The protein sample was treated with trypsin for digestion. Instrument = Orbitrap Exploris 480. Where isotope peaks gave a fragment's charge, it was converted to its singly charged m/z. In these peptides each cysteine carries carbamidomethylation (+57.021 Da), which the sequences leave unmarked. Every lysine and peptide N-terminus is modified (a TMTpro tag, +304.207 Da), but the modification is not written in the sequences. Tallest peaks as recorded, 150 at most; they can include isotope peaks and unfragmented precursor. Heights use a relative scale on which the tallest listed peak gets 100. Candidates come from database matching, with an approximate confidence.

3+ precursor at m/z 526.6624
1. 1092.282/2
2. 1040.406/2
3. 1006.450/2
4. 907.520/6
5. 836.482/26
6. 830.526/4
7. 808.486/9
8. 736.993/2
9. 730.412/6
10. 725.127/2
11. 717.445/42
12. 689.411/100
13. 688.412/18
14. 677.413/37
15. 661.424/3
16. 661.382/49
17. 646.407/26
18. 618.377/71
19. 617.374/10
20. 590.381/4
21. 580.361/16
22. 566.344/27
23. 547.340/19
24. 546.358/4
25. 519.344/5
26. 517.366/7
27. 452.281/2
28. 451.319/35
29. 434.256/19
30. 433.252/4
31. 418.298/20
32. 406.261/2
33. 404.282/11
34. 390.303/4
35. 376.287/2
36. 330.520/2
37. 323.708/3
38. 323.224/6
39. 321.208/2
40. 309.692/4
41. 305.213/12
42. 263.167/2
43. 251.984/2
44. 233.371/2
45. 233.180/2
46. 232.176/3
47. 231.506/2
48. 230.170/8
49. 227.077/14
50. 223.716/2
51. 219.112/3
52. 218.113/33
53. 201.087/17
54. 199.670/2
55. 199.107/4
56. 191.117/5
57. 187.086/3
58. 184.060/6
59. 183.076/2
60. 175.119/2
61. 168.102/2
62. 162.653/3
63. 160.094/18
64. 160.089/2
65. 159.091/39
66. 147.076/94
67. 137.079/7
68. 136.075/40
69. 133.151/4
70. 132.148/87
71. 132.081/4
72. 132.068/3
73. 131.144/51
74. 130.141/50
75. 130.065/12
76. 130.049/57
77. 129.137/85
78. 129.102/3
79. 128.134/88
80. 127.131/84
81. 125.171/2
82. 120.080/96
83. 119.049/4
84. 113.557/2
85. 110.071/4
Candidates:
* VLEAIAPEK (0.99)
Mods: only the fixed ones
Calculated mass: 1576.9685 Da
Measured neutral mass: 1576.965 Da
Order taken from the database: none
Fragment assignments: {"451.319": "y1", "580.361": "y2", "677.413": "y3", "404.282": "b1", "517.366": "b2", "646.407": "b3", "717.445": "b4", "830.526": "b5", "376.287": "a1", "305.213": "whole tag", "127.131": "reporter", "128.134": "reporter", "129.137": "reporter", "130.141": "reporter", "131.144": "reporter", "132.148": "reporter", "133.151": "reporter"}